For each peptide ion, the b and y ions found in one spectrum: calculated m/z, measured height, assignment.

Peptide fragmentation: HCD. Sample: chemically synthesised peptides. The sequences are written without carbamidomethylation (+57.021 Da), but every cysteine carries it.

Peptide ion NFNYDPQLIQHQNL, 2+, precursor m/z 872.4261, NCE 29
262.119 579 b2
376.162 280 b3
511.262 200 y4
539.225 50 b4
545.804 80 y9^2+
639.321 70 y5
654.252 60 b5
752.405 150 y6
1090.600 999 y9
1205.627 200 y10
1368.691 240 y11
1482.734 190 y12

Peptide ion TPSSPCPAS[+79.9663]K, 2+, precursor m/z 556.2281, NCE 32
147.113 440 y1
199.108 999 b2
286.140 210 b3
373.172 320 b4
630.255 280 b6
739.284 420 y6
913.349 230 y8

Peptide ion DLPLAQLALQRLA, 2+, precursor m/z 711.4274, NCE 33
203.139 40 y2
229.118 180 b2
326.171 360 b3
359.240 280 y3
439.255 140 b4
487.299 320 y4
510.292 130 b5
597.372 999 y11^2+
600.383 480 y5
610.362 30 b11^2+
638.351 90 b6
671.420 949 y6
751.435 60 b7
784.504 689 y7
822.472 70 b8
912.562 789 y8
935.556 10 b9
983.600 969 y9
1096.684 260 y10
1193.736 370 y11
1219.716 30 b11

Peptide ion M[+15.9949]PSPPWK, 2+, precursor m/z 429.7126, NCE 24
147.113 999 y1
245.095 658 b2
332.127 202 b3
333.192 860 y2
356.195 354 y6^2+
429.180 63 b4
430.245 379 y3
526.233 51 b5
527.298 986 y4
614.330 670 y5
711.382 835 y6
712.312 126 b6

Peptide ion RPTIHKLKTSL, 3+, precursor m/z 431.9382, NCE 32
110.071 999 imm H
132.102 500 y1
219.134 300 y2
254.161 100 b2
281.184 50 y5^2+
303.180 190 b5^2+
320.182 90 y3
345.231 90 y6^2+
355.209 280 b3
367.227 589 b6^2+
413.761 290 y7^2+
423.769 240 b7^2+
448.277 320 y4
468.293 949 b4
487.817 240 b8^2+
520.827 100 y9^2+
538.340 190 b9^2+
561.361 350 y5
569.353 60 y10^2+
581.856 240 b10^2+
605.352 490 b5
689.456 480 y6
733.447 150 b6
826.515 60 y7
846.531 210 b7

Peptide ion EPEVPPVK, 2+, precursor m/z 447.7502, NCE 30
147.113 60 y1
220.647 20 y4^2+
227.103 10 b2
246.181 20 y2
343.234 140 y3
383.229 50 y7^2+
440.287 999 y4
539.355 40 y5
668.398 60 y6

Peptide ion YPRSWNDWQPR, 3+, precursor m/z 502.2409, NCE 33
136.589 20 y2^2+
175.119 270 y1
261.123 90 b2
272.172 579 y2
400.230 430 y3
460.206 30 b7^2+
504.257 30 b4
553.246 20 b8^2+
586.310 509 y4
622.800 110 y9^2+
671.326 999 y10^2+
690.336 100 b5
701.337 260 y5
804.379 100 b6
815.379 80 y6
919.406 330 b7
1088.491 60 y8

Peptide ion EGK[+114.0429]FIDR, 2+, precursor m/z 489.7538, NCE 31
175.119 270 y1
290.146 390 y2
396.722 100 y5^2+
403.230 480 y3
425.233 40 y6^2+
429.209 110 b3
550.298 999 y4
576.278 10 b4
792.436 60 y5
849.458 40 y6

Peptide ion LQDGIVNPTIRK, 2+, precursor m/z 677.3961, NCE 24
147.113 30 y1
242.150 559 b2
303.214 100 y2
357.177 260 b3
414.198 160 b4
414.259 20 y7^2+
416.298 20 y3
499.311 460 y9^2+
517.346 20 y4
527.282 200 b5
556.825 340 y10^2+
604.343 80 b11^2+
614.398 599 y5
620.854 330 y11^2+
626.351 190 b6
728.441 699 y6
740.394 140 b7
827.510 999 y7
837.446 30 b8
940.594 90 y8
997.615 400 y9
1051.578 20 b10
1112.642 979 y10
1207.679 20 b11

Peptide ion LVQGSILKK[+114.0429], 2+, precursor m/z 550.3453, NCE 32
213.160 380 b2
261.156 270 y1
341.218 110 b3
389.251 609 y2
398.240 70 b4
444.269 110 y7^2+
485.272 30 b5
493.803 60 y8^2+
502.335 440 y3
598.356 10 b6
615.419 150 y4
702.451 250 y5
759.472 999 y6
887.531 500 y7
986.599 80 y8